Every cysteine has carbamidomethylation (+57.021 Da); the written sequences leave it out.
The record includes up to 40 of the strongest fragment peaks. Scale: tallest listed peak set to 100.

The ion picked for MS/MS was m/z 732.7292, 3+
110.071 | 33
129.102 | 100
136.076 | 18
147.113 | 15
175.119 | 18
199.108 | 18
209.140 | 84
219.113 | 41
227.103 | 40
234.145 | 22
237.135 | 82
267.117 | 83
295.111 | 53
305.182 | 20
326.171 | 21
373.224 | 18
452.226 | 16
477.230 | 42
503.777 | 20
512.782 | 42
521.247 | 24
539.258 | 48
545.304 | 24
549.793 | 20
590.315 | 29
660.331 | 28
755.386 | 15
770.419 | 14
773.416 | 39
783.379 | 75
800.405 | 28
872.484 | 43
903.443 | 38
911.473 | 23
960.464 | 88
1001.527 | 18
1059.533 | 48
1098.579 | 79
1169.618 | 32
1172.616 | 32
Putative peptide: HVTNSPFKILVGPSEIGDASK [very high]
Mods: none; Formula: C98H158N26O31; Precursor mass error: +3.2 ppm; Protein match: Filamin-C (FLNC, Q14315); Protein positions: 2023-2043; Organism: Homo sapiens; Precursor neutral mass: 2195.166 Da; Stretches of unproven order: H1-V2, T3-N4, P6-F7, P13-E15, G17-D18
Identified fragments:
147.113	y1
234.145	y2
305.182	y3
477.230	y5
590.315	y6
903.443	y9
960.464	y10
1059.533	y11
1172.616	y12
237.135	b2
452.226	b4
539.258	b5
783.379	b7
911.473	b8
512.782	b9^2+
129.102	y1-H2O
521.247	b5-H2O
503.777	b9-H2O^2+
209.140	a2
755.386	a7
373.224	internal PFK
110.071	H immonium

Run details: The sample was prepared from Homo sapiens. Sample conditions: clinical group: histologically normal; time: adult; material: gallbladder; extract: basic reversed-phase peptide fractionation; method: basic reversed-phase fractionation, LTQ Orbitrap Elite; fraction: 02. Cleavage enzyme: trypsin. The method of fragmentation was HCD.